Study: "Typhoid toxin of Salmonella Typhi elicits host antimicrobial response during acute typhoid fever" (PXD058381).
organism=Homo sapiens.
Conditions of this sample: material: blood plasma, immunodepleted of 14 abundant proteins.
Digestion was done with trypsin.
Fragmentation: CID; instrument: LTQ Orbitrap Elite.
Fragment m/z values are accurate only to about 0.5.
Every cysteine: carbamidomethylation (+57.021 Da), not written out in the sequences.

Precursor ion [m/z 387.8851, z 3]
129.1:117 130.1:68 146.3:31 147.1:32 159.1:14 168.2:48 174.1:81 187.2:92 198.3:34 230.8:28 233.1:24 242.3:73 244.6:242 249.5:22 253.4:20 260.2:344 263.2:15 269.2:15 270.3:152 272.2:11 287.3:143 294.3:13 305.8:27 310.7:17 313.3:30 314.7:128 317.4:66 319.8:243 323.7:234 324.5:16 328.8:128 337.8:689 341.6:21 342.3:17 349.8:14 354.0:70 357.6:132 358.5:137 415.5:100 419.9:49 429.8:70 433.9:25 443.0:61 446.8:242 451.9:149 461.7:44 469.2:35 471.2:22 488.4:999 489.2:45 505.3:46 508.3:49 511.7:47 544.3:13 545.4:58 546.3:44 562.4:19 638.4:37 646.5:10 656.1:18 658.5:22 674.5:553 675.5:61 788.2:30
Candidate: RLWW(diox)LDLK
How sure: fairly confident, 85%
Runners-up: RLW(diox)WLDLK - doubtful, 5%
PTMs: dioxidation on W4
Formula: C56H84N14O13
Monoisotopic mass: 1160.6342 Da
Mass error: -0.7 ppm
Share of listed intensity explained: 60%
Backbone bonds with an ion: 5 of 7
Protein match: Hemopexin (HPX, P02790)
Location: 379-386
Species: Homo sapiens
Stretches of unproven order: R1-L2, L5-D6
Peak annotations under the best match: 147.1 is y1 +K, 260.2 is y2 +L, 488.4 is y4 +LD, 244.6 is y4 2+, 354.0 is y5 2+ +W(diox), 446.8 is y6 2+ +W, 270.3 is b2 +RL, 674.5 is b4 +WW(diox), 337.8 is b4 2+, 451.9 is b6 2+ +LD, 508.3 is b7 2+ +L, 328.8 is b4-H2O 2+, 129.1 is a1 or y1-H2O, 489.2 is y4 M+1, 675.5 is b4 M+1